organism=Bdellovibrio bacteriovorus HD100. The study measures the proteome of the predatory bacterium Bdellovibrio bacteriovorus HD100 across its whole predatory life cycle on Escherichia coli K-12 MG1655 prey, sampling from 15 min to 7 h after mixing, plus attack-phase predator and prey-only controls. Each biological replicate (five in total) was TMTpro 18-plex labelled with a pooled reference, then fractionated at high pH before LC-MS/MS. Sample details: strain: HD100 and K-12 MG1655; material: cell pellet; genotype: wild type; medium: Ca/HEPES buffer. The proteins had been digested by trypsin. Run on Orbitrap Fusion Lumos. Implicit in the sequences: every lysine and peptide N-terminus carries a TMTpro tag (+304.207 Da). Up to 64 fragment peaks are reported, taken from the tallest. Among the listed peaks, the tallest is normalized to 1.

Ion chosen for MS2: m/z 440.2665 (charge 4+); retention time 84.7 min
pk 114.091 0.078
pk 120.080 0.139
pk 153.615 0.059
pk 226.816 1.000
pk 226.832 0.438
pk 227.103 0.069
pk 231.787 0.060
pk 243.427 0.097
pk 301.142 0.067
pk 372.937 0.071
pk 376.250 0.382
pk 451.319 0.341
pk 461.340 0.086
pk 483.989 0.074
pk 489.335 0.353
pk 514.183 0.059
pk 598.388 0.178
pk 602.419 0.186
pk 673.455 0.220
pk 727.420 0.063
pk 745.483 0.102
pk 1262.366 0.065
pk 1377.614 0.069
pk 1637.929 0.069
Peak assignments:
b(1): 376.250
b(2): 489.335
y(1): 451.319
b(4): 673.455
b(3): 602.419
y(2): 598.388
imm(F): 120.080
a(2): 461.340
int(PE): 227.103
What it could be:
1. ALIAFNPEFK, probability 99%
Monoisotopic mass: 1757.0373 Da
Intensity explained: 45%
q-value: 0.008
Species: Bdellovibrio bacteriovorus